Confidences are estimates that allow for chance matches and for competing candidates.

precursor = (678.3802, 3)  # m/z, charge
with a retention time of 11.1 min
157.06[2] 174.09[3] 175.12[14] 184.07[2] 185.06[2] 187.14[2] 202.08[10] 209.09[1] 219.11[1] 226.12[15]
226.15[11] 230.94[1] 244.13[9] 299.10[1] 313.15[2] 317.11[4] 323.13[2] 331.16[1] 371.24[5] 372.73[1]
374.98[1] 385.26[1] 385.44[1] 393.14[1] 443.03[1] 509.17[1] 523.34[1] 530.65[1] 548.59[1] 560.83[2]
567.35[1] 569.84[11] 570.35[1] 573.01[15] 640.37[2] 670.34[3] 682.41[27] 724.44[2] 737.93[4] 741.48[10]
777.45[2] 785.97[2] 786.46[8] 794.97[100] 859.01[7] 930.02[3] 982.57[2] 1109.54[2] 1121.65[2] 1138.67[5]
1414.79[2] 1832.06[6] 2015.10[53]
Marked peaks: [(175.12, "y1 +R"), (741.48, "y6"), (371.24, "y6(2+)"), (1138.67, "y10"), (569.84, "y10(2+)"), (682.41, "y12(2+) +PK"), (794.97, "y14(2+) +PQ"), (859.01, "y15(2+) +K"), (573.01, "y15(3+)"), (1832.06, "y16 +D"), (640.37, "y17(3+) +S"), (202.08, "b2 +NS"), (317.11, "b3 +D"), (930.02, "b17(2+)"), (724.44, "y6-NH3"), (1121.65, "y10-NH3"), (560.83, "y10-H2O(2+)"), (737.93, "y13-NH3(2+)"), (785.97, "y14-H2O(2+)"), (786.46, "y14-NH3(2+)"), (184.07, "b2-H2O"), (185.06, "b2-NH3"), (299.10, "b3-H2O"), (174.09, "a2"), (226.12, "int(PQ)"), (226.15, "int(KP)"), (244.13, "int(DK)"), (313.15, "int(SDK-H2O)"), (331.16, "int(SDK)")]
Candidates: {"NSDKPQPKPQATPVTLRR": "90%"}
Calculated mass: 2032.1178 Da
Error: +0.5 ppm
Intensity explained: 76%
Bonds covered: 8 of 17
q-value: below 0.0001
From protein: NmrA-like domain-containing protein (SMACR_06926, A0A8S8ZX20)
Position in protein: 283-300
Species: Sordaria macrospora

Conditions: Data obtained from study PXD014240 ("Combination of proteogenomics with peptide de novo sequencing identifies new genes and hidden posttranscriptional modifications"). Taxonomy: Sordaria macrospora. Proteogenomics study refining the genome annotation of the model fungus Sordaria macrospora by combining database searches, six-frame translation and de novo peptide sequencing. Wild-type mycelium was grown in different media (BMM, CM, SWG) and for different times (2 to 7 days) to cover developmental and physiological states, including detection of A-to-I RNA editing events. Conditions of this sample: strain: R19027 (wild type); genotype: wild type; genome: PRJNA391581; material: mycelium; time: 7 days; medium: BMM liquid medium; method: trypsin digestion, pH 8. For digestion, trypsin was used.